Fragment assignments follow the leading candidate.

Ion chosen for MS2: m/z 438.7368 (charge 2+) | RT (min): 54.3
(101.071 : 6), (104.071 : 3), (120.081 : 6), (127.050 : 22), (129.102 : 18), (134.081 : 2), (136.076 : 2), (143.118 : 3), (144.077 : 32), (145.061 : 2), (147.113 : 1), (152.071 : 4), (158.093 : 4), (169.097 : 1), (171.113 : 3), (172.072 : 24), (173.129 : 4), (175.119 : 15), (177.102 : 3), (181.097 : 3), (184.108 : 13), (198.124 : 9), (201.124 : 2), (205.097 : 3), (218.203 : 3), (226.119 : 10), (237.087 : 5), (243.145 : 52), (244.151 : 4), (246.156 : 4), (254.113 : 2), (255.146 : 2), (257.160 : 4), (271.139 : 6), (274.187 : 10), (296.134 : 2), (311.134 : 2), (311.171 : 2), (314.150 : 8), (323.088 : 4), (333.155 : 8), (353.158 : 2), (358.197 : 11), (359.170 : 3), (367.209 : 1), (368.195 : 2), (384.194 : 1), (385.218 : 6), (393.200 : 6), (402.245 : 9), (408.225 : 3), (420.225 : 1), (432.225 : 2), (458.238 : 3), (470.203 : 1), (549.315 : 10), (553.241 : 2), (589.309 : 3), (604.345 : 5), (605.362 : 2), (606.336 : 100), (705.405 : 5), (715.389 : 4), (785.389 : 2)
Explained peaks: 606.34 [y5], 243.15 [a2], 144.08 [a1], 172.07 [b1], 175.12 [y1], 274.19 [y2], 549.32 [y4], 402.25 [y3], 333.16 [int. GFQ], 271.14 [b2], 120.08 [imm(F)], 385.22 [y3-NH3], 101.07 [imm(Q)], 705.41 [y6], 257.16 [y2-NH3], 244.15 [a2 M+1], 158.09 [y1-NH3], 589.31 [y5-NH3], 205.10 [int. GF], 177.10 [int. GF-CO], 254.11 [b2-NH3], 311.13 [b3-NH3], 432.23 [int. VGFQ]
Top candidate: [Carbamidomethyl]-NVGFQVR
How sure: probable
Chemical formula: C38H61N13O11
Calculated monoisotopic mass: 875.4614 Da
Intensity explained: 63%
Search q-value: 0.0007
Protein match: ATP-dependent RNA helicase DHX30 (DHX30, Q7L2E3)
Protein positions: 514-520
Organism: Homo sapiens
Measured neutral mass: 875.459 Da
Order taken from the database: none

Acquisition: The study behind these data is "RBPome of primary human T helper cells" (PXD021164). The sample derives from Homo sapiens. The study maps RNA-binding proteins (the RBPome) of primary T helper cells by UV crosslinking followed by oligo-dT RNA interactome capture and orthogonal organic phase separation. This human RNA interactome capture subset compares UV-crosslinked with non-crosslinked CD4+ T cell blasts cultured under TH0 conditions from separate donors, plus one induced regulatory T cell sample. The sample: material: CD4+ T helper cells (TH0 culture); treatment: UV crosslinking; extract: oligo-dT RNA interactome capture eluate, RNase treated. Proteins were subjected to digestion with trypsin. The instrument was Q Exactive HF, and the fragmentation method was HCD.